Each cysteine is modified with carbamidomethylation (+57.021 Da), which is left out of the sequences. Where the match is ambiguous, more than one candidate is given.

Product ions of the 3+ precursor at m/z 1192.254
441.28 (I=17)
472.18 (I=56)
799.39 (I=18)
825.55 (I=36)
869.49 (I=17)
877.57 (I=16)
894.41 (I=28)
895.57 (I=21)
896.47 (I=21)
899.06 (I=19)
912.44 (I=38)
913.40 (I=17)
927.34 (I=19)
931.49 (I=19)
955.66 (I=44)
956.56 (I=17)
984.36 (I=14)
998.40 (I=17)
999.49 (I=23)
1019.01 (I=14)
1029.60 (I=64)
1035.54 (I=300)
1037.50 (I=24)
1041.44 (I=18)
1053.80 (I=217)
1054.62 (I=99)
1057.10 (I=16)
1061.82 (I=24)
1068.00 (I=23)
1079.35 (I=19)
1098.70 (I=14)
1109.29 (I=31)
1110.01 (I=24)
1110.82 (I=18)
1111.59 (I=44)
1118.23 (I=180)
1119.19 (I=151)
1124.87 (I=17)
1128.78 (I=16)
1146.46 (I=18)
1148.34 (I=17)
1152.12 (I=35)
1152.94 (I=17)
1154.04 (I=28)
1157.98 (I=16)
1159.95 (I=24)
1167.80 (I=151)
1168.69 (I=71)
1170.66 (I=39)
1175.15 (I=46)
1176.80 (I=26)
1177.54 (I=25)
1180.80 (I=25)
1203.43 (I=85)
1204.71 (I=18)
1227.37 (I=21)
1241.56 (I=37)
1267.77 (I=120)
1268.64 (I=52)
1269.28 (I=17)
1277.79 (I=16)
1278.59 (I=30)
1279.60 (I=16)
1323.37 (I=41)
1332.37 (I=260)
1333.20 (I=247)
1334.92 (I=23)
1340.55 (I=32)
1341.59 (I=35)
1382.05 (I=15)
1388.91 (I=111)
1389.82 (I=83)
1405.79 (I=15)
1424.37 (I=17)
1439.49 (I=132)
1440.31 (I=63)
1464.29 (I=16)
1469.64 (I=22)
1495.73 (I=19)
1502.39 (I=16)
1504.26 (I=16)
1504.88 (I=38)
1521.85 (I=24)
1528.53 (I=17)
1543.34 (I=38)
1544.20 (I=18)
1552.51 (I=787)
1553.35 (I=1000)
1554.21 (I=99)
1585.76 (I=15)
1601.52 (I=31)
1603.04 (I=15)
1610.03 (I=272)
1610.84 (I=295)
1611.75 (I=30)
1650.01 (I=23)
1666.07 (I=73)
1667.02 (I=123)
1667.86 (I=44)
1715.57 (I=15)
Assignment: NELDPETLEEAVEPVLFEDKPTGQFIINMEK 0.99
Mods: none | Molecular formula: C159H248N36O55S | Explained intensity: 43% | Backbone bonds with an ion: 12 of 30 | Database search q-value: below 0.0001 | Measured neutral mass: 3573.740 Da
Fragment annotation:
y27^2 1552.51
y27^3 1035.54
y28^2 1610.03
y23^2 or b24-18^2 1332.37
y18^2 1053.80
y19^2 1118.23
y20^2 1167.80
y25^2 1439.49
y22^2 1267.77
y24^2 1388.91
y21^2 1203.43
b4 472.18
y16^2 955.66
b10 1170.66
b8 912.44
b11 1241.56
b12 1340.55
y14 1650.01
b13 1469.64
b8+i 913.40

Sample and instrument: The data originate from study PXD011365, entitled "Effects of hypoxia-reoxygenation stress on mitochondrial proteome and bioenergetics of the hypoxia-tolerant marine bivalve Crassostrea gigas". The biological source of the sample is Magallana gigas. Digest: trypsin. The fragment scans are low resolution (about ±0.5 m/z).